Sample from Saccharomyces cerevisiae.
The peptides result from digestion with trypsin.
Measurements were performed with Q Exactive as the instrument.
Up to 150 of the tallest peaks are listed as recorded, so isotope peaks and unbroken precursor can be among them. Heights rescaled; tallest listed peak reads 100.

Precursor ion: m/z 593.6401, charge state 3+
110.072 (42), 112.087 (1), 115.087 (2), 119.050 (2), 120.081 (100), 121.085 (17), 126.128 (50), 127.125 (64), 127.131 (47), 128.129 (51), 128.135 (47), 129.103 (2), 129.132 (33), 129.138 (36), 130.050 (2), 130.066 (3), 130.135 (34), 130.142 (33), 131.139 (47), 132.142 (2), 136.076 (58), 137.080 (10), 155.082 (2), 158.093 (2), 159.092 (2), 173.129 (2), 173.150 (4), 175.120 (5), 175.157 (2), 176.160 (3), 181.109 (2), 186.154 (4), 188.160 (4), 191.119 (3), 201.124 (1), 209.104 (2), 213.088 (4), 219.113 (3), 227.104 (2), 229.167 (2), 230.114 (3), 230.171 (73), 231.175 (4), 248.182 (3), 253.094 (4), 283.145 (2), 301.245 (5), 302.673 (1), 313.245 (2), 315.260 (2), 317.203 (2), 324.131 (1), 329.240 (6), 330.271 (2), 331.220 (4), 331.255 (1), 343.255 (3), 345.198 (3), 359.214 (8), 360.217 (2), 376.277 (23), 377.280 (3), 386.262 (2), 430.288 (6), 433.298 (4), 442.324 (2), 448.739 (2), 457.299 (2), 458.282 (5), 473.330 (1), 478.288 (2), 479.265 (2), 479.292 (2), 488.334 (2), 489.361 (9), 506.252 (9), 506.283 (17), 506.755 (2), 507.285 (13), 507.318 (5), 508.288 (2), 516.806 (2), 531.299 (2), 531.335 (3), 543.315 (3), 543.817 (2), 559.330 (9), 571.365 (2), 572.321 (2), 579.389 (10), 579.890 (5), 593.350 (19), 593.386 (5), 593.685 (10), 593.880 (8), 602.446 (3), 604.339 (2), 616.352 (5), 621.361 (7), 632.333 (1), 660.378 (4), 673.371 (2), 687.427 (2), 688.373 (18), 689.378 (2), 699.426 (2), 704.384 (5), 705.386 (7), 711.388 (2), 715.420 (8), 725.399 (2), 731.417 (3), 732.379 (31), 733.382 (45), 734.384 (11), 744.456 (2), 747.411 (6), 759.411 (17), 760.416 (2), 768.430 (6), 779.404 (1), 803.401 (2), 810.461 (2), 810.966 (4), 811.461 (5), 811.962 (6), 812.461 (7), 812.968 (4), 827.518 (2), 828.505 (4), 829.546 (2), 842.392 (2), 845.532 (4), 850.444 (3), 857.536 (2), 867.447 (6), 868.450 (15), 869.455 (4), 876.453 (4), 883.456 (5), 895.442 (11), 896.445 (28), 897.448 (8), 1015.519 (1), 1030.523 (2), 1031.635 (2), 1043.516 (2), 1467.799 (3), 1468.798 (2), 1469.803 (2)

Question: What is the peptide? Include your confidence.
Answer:
1. [TMT6plex]-TVEEAHDFNMK[TMT6plex], probability 99%

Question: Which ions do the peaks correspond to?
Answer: 376.28: y1, 507.32: y2, 621.36: y3, 768.43: y4, 883.46: y5, 331.22: b1, 430.29: b2, 559.33: b3, 688.37: b4, 759.41: b5, 448.74: b6²⁺, 506.25: b7²⁺, 604.34: y3-NH3, 302.67: y3-NH3²⁺, 531.34: a3, 660.38: a4, 731.42: a5, 324.13: int(AHD), 110.07: immonium H, 120.08: immonium F, 230.17: tag ion, 126.13: reporter ion, 127.13: reporter ion, 127.13: reporter ion, 128.13: reporter ion, 128.14: reporter ion, 129.13: reporter ion, 129.14: reporter ion, 130.14: reporter ion, 130.14: reporter ion, 131.14: reporter ion, 121.09: immonium F M+1, 132.14: reporter ion M+1, 231.18: tag ion M+1, 377.28: y1 M+1, 506.76: b7²⁺ M+1, 689.38: b4 M+1, 760.42: b5 M+1

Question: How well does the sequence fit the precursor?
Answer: Computed m/z 593.6431, giving -5.1 ppm error.

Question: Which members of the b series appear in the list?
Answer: b1, b2, b3, b4, b5, b6 and b7.

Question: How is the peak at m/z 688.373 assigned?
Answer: The peak at m/z 688.373 is the ion b4, which here means the first 4 residues (TVEE), charge 1+.

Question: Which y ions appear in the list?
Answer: y1, y2, y3, y4 and y5.